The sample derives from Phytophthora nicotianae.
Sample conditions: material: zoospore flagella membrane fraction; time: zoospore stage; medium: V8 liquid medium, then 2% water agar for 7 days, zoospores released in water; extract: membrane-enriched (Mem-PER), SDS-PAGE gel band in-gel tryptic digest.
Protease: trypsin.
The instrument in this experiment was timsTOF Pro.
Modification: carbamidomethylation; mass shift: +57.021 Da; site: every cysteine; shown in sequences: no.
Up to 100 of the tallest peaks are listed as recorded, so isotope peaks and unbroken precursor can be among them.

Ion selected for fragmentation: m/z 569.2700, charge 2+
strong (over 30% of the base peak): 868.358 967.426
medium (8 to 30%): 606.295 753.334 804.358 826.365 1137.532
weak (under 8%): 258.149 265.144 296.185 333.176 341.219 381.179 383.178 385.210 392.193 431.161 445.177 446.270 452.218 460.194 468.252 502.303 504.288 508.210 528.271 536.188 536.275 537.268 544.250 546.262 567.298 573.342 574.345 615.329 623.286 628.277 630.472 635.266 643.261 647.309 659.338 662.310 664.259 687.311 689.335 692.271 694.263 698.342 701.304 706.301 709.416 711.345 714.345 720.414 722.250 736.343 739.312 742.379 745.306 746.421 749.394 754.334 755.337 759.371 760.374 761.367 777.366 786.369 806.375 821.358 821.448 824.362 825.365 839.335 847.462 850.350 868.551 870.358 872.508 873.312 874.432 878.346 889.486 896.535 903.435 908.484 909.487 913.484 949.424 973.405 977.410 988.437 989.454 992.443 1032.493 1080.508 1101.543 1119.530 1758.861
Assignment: GLVDM(+15.99)CIGEK
Estimated confidence: 99%
Other contenders: nothing close
Elemental formula: C46H80N12O17S2; Matched intensity: 64%; Backbone bonds with an ion: 7 of 9; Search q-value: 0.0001; Protein: peptidylprolyl isomerase (L914_18163, W2I4S0); Position in protein: 91-100; Residues whose order the peaks leave open: G8-K10
Labelled peaks: 258.149 y2-H2O+; 333.176 y3+; 385.210 b4+; 446.270 y4+; 536.188 internal DM(+15.99)CI; 537.268 prec-CH4SO++; 606.295 y5+; 628.277 b6-CH4SO+; 689.335 y6-CH4SO+; 692.271 b6+; 753.334 y6+; 754.334 y6+ 13C; 755.337 y6+ 13C2; 804.358 y7-CH4SO+; 850.350 y7-H2O+; 868.358 y7+; 949.424 y8-H2O+; 967.426 y8+; 973.405 b9-H2O+; 1080.508 y9+; 1137.532 prec+